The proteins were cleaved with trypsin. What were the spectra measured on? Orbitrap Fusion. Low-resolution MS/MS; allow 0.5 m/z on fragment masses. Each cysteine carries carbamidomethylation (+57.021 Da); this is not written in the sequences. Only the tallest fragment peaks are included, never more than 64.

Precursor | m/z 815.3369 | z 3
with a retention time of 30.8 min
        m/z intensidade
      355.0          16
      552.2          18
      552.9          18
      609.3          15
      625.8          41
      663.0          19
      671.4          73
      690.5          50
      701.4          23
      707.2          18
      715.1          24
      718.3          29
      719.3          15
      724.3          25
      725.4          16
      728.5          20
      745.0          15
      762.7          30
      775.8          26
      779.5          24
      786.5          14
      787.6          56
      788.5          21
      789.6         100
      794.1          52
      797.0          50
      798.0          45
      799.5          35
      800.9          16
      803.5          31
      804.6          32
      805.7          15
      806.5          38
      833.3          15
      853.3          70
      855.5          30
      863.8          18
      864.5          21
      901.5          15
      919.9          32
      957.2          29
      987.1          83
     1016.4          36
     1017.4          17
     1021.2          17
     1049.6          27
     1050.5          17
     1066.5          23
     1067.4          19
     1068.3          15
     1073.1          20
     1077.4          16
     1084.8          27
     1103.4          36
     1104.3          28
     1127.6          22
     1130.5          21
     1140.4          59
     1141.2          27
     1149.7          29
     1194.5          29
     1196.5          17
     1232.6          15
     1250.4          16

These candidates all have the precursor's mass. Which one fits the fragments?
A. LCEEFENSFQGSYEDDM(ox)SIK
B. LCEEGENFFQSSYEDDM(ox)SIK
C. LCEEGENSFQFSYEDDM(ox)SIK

The answer is C.

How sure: 99%
Annotated peaks: 552.2 y9²⁺; 609.3 y5; 625.8 y10²⁺; 671.4 b11²⁺; 707.2 y6-NH3; 715.1 b12²⁺; 718.3 b6; 719.3 b6 13C; 724.3 y6; 787.6 b13-H2O²⁺; 853.3 y7; 863.8 y14²⁺; 957.2 y16²⁺; 1016.4 y8; 1017.4 y8 13C; 1049.6 b17²⁺; 1066.5 b9; 1067.4 b9 13C; 1103.4 y9; 1104.3 y9 13C; 1140.4 b19-H2O²⁺; 1149.7 b19²⁺; 1194.5 b10; 1250.4 y10